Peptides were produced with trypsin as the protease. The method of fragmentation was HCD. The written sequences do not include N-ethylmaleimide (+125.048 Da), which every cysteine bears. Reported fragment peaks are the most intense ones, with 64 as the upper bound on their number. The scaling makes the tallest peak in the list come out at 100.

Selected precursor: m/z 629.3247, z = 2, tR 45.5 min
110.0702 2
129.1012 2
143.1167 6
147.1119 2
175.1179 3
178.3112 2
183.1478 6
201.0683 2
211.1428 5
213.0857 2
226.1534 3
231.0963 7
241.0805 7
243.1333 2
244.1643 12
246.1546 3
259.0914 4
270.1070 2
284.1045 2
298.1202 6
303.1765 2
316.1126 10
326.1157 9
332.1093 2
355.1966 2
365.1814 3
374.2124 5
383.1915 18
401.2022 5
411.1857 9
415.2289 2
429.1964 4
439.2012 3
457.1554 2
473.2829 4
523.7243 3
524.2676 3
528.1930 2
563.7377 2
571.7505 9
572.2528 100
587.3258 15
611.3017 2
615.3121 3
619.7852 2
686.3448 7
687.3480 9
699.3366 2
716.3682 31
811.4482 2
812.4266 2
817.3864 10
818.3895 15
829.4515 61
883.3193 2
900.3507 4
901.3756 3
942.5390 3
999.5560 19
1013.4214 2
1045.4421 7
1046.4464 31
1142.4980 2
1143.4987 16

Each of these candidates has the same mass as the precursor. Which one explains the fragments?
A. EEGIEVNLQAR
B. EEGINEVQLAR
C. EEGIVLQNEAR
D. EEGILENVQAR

D.

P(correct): 0.99
Peak annotations: 175.1179 (y(1)) | 246.1546 (y(2)) | 374.2124 (y(3)) | 473.2829 (y(4)) | 587.3258 (y(5)) | 716.3682 (y(6)) | 829.4515 (y(7)) | 415.2289 (y(7) 2+) | 942.5390 (y(8)) | 999.5560 (y(9)) | 259.0914 (b(2)) | 316.1126 (b(3)) | 429.1964 (b(4)) | 699.3366 (y(6)-NH3) | 811.4482 (y(7)-H2O) | 812.4266 (y(7)-NH3) | 241.0805 (b(2)-H2O) | 411.1857 (b(4)-H2O) | 524.2676 (b(5)-H2O) | 231.0963 (a(2)) | 401.2022 (a(4))
Further peaks fit a co-eluting peptide: IPCMANEQPK (2+), giving 147.1119 (y(1)) | 211.1428 (b(2)) | 244.1643 (y(2)) | 439.2012 (b(3)) | 615.3121 (y(5)) | 686.3448 (y(6)) | 817.3864 (y(7)) | 1045.4421 (y(8)) | 1142.4980 (y(9))